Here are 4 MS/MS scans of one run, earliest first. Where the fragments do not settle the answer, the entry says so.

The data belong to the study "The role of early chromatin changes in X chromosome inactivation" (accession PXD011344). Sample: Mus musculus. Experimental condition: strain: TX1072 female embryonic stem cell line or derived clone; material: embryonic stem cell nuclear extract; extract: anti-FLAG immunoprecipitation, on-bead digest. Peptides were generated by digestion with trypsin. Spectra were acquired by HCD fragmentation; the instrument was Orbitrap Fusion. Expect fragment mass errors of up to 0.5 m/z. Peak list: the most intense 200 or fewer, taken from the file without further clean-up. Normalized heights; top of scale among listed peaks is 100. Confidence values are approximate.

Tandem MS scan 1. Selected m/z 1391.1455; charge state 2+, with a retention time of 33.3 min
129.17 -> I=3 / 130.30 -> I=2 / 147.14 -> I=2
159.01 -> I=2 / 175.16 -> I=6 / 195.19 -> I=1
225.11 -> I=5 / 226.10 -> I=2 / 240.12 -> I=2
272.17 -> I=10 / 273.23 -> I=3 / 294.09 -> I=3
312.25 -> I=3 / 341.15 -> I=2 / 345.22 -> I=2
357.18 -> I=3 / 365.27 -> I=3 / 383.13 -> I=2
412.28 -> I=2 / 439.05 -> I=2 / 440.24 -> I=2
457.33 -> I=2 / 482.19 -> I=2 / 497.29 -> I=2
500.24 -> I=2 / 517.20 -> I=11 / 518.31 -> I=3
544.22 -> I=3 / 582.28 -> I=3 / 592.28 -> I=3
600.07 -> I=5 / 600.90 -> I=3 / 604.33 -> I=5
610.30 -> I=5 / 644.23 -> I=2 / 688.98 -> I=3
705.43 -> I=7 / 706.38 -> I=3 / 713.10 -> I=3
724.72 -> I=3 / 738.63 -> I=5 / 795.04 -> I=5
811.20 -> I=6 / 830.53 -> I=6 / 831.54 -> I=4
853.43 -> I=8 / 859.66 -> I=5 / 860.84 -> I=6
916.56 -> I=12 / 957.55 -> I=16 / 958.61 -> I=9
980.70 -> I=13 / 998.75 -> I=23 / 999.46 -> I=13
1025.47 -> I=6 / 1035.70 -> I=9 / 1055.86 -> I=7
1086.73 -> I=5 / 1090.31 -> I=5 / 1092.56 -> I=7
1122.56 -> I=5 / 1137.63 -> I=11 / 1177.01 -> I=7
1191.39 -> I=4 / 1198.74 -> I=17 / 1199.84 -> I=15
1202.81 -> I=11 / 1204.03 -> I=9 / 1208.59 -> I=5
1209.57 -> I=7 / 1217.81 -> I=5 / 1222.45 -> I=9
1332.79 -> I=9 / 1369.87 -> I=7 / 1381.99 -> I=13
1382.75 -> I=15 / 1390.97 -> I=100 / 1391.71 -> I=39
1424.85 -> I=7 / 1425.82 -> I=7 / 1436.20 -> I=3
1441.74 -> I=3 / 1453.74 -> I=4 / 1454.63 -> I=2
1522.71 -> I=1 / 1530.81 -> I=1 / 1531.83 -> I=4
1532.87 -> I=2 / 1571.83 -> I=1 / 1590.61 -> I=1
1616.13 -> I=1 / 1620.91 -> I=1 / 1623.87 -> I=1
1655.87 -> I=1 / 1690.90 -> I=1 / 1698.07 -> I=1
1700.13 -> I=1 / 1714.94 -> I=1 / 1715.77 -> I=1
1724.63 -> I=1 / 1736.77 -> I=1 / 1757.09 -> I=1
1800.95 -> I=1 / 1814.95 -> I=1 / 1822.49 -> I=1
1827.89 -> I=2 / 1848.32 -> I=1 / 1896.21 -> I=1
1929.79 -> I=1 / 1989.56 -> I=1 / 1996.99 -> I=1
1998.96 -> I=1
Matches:
* SHSAGGLQDTATNSPFSSGSSVTSPSGTR picked at isotope +1	0.95
Mods: none | Chemical formula: C112H178N36O47 | Precursor neutral mass: 2780.276 Da (M+1 peak)
Fragment assignments:
ion	m/z
y1	175.16
y5	517.20
y6	604.33
y7	705.43
y11	1035.70
y12	1122.56
y13	1209.57
y15	1453.74
b2	225.11
b3	312.25
b4	383.13
b6	497.29
b7	610.30
b9	853.43
b11	1025.47
b15	1424.85
b15++	713.10
b16	1571.83
y5-NH3	500.24
y16-H2O	1522.71
b3-H2O	294.09
b4-H2O	365.27
b7-H2O	592.28
b13-H2O	1222.45
a5	412.28
a7	582.28
parent-H2O++	1381.99
y5 isotope	518.31
y7 isotope	706.38
b15 isotope	1425.82
y15 isotope	1454.63

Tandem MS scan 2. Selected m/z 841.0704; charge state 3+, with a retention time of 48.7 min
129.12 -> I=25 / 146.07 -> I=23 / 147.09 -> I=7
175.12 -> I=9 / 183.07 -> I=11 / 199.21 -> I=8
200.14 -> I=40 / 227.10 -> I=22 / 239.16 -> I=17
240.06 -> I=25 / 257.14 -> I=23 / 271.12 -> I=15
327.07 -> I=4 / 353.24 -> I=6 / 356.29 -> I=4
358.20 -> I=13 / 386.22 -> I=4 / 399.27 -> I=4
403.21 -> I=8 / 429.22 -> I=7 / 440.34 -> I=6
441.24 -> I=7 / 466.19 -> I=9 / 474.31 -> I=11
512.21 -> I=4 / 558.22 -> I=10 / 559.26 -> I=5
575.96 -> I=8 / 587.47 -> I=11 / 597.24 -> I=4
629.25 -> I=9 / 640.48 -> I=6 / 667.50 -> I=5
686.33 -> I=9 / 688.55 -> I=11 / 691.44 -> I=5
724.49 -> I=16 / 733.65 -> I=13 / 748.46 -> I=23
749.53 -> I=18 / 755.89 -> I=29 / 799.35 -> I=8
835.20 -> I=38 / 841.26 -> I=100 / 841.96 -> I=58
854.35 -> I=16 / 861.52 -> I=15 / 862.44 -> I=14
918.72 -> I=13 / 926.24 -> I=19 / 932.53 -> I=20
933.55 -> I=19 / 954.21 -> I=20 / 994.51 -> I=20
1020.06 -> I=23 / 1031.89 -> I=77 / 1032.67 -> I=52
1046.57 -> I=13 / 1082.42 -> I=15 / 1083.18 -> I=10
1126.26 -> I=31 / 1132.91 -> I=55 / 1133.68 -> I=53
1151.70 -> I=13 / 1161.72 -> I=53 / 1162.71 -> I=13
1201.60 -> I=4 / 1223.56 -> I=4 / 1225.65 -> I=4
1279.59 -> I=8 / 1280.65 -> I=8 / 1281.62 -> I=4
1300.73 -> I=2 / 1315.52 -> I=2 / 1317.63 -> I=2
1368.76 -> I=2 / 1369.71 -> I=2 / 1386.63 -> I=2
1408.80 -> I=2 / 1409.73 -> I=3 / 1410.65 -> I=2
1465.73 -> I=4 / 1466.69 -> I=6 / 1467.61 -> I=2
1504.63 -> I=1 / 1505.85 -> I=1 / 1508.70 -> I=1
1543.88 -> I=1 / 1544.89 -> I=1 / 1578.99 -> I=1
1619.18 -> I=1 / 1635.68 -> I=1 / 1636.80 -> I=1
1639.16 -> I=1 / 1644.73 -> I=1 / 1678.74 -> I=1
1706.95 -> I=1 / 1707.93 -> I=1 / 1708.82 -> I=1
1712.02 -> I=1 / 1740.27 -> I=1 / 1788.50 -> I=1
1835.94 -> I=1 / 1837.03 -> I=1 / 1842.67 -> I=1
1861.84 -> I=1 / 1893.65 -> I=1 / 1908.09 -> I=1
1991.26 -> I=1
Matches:
* QQPEMAEAGLGEEGVDYELAQKK picked at isotope +1	0.99
Mods: none | Chemical formula: C107H170N28O40S | Precursor neutral mass: 2520.189 Da (M+1 peak)
Fragment assignments:
ion	m/z
y3	403.21
y4	474.31
y5	587.47
y7++	440.34
y8	994.51
y10++	575.96
y11	1279.59
y11++	640.48
y12	1408.80
y13	1465.73
y13++	733.65
y16	1706.95
y16++	854.35
y17	1835.94
y17++	918.72
y18++	954.21
y21++	1132.91
b2	257.14
y3-NH3	386.22
y7-H2O	861.52
y13-H2O++	724.49
b2-H2O	239.16
b2-NH3	240.06
b4-NH3	466.19
b5-NH3	597.24
b12-H2O	1223.56
b14-H2O	1409.73
y1-H2O or b2++	129.12
b14-H2O isotope	1410.65
y17 isotope	1837.03

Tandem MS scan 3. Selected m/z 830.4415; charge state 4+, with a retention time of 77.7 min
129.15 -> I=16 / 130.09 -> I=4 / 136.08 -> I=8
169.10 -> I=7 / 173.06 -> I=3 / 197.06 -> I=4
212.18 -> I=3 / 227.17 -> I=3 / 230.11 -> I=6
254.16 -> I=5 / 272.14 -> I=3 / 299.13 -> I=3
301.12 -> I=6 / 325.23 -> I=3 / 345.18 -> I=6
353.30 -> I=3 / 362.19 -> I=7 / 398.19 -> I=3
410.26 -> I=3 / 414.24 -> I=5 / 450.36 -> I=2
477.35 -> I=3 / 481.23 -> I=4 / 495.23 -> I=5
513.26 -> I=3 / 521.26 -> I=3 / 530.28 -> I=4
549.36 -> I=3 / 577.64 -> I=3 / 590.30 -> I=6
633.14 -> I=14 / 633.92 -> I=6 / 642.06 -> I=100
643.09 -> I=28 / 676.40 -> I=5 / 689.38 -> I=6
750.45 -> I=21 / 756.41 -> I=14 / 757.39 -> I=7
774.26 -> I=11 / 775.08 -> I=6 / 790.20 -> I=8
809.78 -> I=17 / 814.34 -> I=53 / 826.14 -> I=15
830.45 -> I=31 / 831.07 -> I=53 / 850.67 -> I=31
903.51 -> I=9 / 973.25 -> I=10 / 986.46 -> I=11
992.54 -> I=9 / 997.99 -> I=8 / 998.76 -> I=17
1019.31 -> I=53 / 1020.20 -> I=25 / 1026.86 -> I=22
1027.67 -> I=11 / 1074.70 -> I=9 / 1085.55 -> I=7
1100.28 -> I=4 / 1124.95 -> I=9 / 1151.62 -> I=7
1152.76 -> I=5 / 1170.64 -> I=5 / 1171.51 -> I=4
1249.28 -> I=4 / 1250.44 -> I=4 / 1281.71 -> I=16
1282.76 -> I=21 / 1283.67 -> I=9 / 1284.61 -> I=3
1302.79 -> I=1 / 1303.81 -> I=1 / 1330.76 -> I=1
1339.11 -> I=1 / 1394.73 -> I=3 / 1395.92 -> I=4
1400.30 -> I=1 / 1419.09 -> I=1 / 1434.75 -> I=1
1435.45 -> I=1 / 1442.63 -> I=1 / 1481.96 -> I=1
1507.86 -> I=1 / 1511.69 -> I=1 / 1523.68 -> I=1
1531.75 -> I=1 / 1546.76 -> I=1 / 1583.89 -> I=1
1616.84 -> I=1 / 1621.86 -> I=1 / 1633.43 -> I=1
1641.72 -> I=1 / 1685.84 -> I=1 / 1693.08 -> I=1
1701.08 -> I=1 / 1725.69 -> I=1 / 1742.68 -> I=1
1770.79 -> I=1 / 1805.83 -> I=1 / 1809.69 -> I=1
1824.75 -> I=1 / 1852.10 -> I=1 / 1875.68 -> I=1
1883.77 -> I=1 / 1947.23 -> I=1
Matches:
* TKDGQILPVPNVVVRDVAC(diox)GANHTLVLDSQK	0.75
* none of these	0.25
Precursor neutral mass: 3317.737 Da
Fragment assignments:
ion	m/z
y3	362.19
y4	477.35
y5	590.30
y6	689.38
y8	903.51
y12	1282.76
y12++	642.06
y27+++	973.25
y28+++	992.54
b2	230.11
b3++	173.06
b5	530.28
b7	756.41
b19++	1019.31
y1-H2O	129.15
b2-H2O	212.18
b5-NH3	513.26
y28-H2O+++ or b28+++	986.46
parent-H2O++++	826.14
b7 isotope	757.39
y12 isotope	1283.67

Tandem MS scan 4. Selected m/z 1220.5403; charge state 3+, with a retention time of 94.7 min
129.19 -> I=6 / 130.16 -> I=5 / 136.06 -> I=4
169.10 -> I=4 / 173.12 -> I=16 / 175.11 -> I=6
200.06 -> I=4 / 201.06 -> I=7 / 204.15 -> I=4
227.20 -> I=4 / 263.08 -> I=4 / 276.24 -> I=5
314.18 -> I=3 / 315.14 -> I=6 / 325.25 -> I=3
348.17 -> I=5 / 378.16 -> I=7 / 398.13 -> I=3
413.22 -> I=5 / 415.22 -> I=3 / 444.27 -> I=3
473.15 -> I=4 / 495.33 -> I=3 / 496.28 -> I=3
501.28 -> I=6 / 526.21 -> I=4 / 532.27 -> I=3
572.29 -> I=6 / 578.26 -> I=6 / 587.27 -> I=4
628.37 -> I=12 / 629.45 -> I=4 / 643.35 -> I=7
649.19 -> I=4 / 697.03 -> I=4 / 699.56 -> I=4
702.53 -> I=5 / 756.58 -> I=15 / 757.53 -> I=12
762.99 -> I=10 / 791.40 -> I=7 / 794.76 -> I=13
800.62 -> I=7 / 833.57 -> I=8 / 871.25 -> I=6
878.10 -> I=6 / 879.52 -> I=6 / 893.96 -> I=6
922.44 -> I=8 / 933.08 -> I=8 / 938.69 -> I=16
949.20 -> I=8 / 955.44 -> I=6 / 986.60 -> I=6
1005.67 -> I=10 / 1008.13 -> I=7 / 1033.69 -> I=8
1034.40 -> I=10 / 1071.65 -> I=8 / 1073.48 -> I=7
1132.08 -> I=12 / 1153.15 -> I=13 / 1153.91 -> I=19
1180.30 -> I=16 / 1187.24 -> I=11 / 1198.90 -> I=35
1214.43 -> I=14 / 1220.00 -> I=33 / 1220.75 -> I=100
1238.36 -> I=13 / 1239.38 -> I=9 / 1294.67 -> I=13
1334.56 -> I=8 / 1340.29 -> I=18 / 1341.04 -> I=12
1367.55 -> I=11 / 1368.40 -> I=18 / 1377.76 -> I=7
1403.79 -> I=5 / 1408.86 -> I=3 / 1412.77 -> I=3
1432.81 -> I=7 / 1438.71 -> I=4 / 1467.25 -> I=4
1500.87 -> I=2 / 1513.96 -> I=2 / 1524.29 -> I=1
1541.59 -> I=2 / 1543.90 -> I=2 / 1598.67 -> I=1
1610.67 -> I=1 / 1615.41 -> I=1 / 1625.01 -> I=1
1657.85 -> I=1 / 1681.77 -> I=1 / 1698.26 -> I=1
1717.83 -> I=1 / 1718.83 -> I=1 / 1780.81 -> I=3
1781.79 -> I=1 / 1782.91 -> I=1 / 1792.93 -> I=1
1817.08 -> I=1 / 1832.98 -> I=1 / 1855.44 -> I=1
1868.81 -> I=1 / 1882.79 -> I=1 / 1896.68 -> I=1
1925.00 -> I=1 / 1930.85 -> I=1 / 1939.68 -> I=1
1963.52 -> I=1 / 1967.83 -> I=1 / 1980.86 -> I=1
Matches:
* TVM(ox)DDFAQFLDTCCKAADKDTCFSTEGPNLVTR picked at isotope +1	0.85
* TVM(ox)DDFAQ(deam)FLDTCCKAADKDTCFSTEGPNLVTR	0.15
Mods: oxidation on M3 | Chemical formula: C154H240N40O55S4 | Precursor neutral mass: 3658.599 Da (M+1 peak)
Fragment assignments, taking the likeliest candidate:
ion	m/z
y1	175.11
y2	276.24
y6	699.56
y7	756.58
y9	986.60
y10	1073.48
y18	1925.00
y22++	1180.30
y23++	1238.36
y24++	1294.67
y25++	1368.40
y26+++	955.44
y28++	1541.59
y29++	1598.67
y31+++	1153.91
b2	201.06
b3	348.17
b5	578.26
b17++	938.69
a2	173.12
parent-H2O+++	1214.43